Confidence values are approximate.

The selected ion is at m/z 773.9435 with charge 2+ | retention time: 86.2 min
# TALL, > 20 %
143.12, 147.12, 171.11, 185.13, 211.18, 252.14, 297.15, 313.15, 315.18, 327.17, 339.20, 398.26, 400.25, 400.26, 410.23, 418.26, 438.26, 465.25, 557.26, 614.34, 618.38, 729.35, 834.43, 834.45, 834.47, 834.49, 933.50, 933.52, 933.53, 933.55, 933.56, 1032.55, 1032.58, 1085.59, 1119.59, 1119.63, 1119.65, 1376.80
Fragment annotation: 418.26 -> y4 | 618.38 -> y6 +SL | 834.45 -> y8 +TD | 933.52 -> y9 +V | 1032.58 -> y10 +V | 1119.63 -> y11 +S | 171.11 -> b2 +GI | 614.34 -> b7 | 400.26 -> y4-18 | 410.23 -> b5-18 | 143.12 -> a2
Putative IDs:
1. GISGLSVVTDSLSAIK 90%
Molecular formula: C67H119N17O24 | Error: +7.1 ppm | Share of listed intensity explained: 36% | Bond coverage: 7 of 15 | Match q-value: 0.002 | Taxon: Chlamydomonas reinhardtii | Peptide ends: one end was not made by the enzyme

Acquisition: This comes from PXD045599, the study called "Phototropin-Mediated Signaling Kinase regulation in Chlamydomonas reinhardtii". The specimen is from Chlamydomonas reinhardtii. Cell lysis, methanol-chloroform precipitation, trypsin digestion, C18 cleanup, Fe-IMAC phosphopeptide enrichment, nanoUPLC C18 separation, TripleTOF 5600, label-free. The proteins were cleaved with trypsin. The experiment used TripleTOF 5600 as its mass spectrometer.